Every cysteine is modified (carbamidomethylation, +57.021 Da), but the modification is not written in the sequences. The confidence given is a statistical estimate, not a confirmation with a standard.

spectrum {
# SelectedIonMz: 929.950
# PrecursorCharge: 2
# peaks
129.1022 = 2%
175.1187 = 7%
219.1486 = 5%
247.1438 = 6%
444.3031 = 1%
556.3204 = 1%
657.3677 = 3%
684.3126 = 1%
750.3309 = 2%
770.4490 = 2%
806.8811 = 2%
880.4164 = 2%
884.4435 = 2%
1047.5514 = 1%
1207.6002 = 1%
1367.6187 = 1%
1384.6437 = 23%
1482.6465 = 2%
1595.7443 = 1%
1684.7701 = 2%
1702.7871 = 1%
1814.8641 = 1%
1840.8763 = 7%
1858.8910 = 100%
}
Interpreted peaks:
175.1187 → y1 +R
444.3031 → y3 +LR
1384.6437 → y10
806.8811 → y12++ +LD
880.4164 → y13++ +F
247.1438 → b2 +VF
1684.7701 → b13
556.3204 → y4-NH3
657.3677 → y5-NH3
770.4490 → y6-NH3
1047.5514 → y8-NH3
1367.6187 → y10-NH3
684.3126 → y10-NH3++
1482.6465 → y11-NH3
219.1486 → a2
1858.8910 → precursor
Best hit: VFLDCCNYITELRR, 90%
PTMs: only the fixed ones | Elemental formula: C80H127N23O24S2 | Intensity explained: 90% | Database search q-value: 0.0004 | Neutral mass: 1857.885 Da

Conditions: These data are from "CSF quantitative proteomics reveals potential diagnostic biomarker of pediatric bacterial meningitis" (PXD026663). Sample species: Homo sapiens. Sample details: material: cerebrospinal fluid. Peptides were generated by digestion with trypsin. MS used: Q Exactive. These are deconvoluted peaks, so an ion of higher charge, the precursor included, can appear at its 1+ m/z.